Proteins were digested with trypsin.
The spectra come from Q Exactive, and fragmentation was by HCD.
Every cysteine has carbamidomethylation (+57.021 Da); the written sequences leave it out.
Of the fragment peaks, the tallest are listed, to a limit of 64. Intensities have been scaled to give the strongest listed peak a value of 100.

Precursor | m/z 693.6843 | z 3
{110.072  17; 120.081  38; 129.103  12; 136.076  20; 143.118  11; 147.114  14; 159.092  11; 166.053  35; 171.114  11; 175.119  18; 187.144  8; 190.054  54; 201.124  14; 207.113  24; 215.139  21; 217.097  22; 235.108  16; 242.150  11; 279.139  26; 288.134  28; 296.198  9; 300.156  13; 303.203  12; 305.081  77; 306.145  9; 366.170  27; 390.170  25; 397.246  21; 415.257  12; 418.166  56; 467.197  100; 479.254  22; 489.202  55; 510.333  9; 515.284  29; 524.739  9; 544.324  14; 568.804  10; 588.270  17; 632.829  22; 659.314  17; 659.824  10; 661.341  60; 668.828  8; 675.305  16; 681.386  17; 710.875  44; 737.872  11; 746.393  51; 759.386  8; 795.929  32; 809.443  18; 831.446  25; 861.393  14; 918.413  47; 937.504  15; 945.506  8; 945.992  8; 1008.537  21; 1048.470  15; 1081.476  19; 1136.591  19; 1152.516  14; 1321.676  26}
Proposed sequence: [Acetyl]-M[Oxidation]DLAVAVGGAGAAQQHQQLR
Estimated probability: 0.99
Chemical formula: C86H143N29O29S | Calculated mass: 2078.0327 Da | Cleavages seen: 15 of 19 | Precursor neutral mass: 2078.031 Da | Stretches of unproven order: G9-A10, G11-A12, Q17-L19
Peak annotations:
305.081 b2
661.341 y13++
418.166 b3
489.202 b4
190.054 b1
746.393 y15++
710.875 y14++
795.929 y16++
1321.676 y13
831.446 y17++
390.170 a3
632.829 y12++
1008.537 y8
1136.591 y10
809.443 y6
175.119 y1
588.270 b5
110.072 immonium H
659.314 b6
681.386 y5
937.504 y7
544.324 y4
300.156 DLA internal
143.118 AV-CO internal
242.150 QL internal
171.114 AV internal
737.872 y15-NH3++
568.804 y10++
945.506 y19++